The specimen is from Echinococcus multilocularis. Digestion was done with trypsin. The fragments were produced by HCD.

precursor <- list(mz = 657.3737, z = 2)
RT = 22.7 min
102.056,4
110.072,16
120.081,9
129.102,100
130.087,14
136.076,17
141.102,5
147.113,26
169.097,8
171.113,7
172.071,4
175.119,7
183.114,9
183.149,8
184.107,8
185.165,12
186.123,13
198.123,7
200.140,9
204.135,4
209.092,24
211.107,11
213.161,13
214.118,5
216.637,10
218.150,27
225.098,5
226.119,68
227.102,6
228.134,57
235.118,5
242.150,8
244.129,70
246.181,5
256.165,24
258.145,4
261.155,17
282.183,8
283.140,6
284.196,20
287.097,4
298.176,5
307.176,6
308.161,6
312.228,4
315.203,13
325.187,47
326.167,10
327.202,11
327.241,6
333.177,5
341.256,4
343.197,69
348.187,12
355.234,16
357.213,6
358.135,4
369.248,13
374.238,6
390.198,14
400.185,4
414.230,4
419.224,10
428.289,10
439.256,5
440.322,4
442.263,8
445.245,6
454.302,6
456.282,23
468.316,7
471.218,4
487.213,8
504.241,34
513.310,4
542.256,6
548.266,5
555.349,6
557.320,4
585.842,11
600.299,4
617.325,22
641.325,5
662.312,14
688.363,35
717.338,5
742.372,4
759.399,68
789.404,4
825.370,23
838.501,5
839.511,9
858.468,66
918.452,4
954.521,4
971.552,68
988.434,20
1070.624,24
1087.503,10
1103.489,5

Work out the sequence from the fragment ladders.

The precursor ion at m/z 657.3737 carries charge 2+, so its neutral mass is 1312.733 Da.

y-ion series, C-terminus onward, starting at 19.018 (water plus a proton):
y1 147.113: +128.095 = K
y2 218.150: +71.037 = A
y3 333.177: +115.027 = D
y4 390.198: +57.021 = G
y5 504.241: +114.043 = N
y6 617.325: +113.084 = L/I
y7 688.363: +71.038 = A
y8 759.399: +71.036 = A
y9 858.468: +99.069 = V
y10 971.552: +113.084 = L/I
y11 1070.624: +99.072 = V
Subtract the last y ion from the whole peptide (MH+): 243.12 = possibly D + K, or G + W, or R + S

The b series is read from the N-terminus and starts from a proton (1.007):
b2 244.129: +243.122 = possibly D + K, or R + S
b3 343.197: +99.068 = V
b4 456.282: +113.085 = L/I
b5 555.349: +99.067 = V

Putting the steps together: {243.122}VLVAALNGDAK. This is not a full sequence. L stands for leucine or isoleucine, which have the same mass.

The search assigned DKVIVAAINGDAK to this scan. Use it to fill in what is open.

DK weighs 243.122, for the gap of 243.122.
Peptide mass: 1312.735 Da (calculated).

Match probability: 0.99
Annotated peaks: 147.113 [y1], 218.150 [y2], 333.177 [y3], 390.198 [y4], 504.241 [y5], 617.325 [y6], 688.363 [y7], 759.399 [y8], 858.468 [y9], 971.552 [y10], 1070.624 [y11], 244.129 [b2], 343.197 [b3], 456.282 [b4], 555.349 [b5], 129.102 [y1-18], 130.087 [y1-17], 200.140 [y2-18], 487.213 [y5-17], 600.299 [y6-17], 742.372 [y8-17], 954.521 [y10-17], 226.119 [b2-18], 227.102 [b2-17], 325.187 [b3-18], 326.167 [b3-17], 439.256 [b4-17], 315.203 [a3], 428.289 [a4], 171.113 [internal-VA], 172.071 [internal-NG], 185.165 [internal-VI-28], 213.161 [internal-VI], 242.150 [internal-VAA], 256.165 [internal-AAI], 284.196 [internal-IVA], 287.097 [internal-NGD], 312.228 [internal-VIV], 341.256 [internal-KVI], 355.234 [internal-IVAA], 358.135 [internal-NGDA], 400.185 [internal-INGD], 440.322 [internal-KVIV]
Probably co-isolated: INVYYNEASGGK (2+, m/z 657.82): 204.135 [y2], 228.134 [b2], 261.155 [y3], 327.202 [b3], 348.187 [y4], 419.224 [y5], 548.266 [y6], 662.312 [y7], 825.370 [y8], 988.434 [y9], 1087.503 [y10]